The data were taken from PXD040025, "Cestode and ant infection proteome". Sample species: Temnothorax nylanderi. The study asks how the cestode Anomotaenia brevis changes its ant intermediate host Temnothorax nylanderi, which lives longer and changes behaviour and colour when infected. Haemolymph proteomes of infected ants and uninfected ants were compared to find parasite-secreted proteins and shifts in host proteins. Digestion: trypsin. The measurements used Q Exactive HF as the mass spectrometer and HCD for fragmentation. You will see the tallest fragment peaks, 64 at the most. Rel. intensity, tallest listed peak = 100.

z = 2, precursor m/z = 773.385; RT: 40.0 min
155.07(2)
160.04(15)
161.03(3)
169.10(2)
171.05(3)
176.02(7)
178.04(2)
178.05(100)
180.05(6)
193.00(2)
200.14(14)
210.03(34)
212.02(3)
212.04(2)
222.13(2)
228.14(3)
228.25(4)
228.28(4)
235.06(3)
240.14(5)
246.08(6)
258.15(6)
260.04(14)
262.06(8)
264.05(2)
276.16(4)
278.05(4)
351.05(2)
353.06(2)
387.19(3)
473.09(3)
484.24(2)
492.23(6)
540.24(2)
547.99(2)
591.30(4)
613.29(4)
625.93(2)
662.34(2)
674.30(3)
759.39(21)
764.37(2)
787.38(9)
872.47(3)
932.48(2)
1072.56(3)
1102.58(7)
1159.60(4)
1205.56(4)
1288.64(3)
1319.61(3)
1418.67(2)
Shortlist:
- KEESAEIPAVSEEK (confidence 99%)
Modifications: none
Chemical formula: C65H108N16O27
Share of listed intensity explained: 23%
Labelled peaks:
  240.14 b_2-H2O
  258.15 b_2
  276.16 y_2
  387.19 b_3
  492.23 y_4
  591.30 y_5
  613.29 internal-PAVSEE
  662.34 y_6
  674.30 b_6
  759.39 y_7
  764.37 prec-H2O++
  787.38 b_7
  872.47 y_8
  1072.56 y_10
  1159.60 y_11
  1288.64 y_12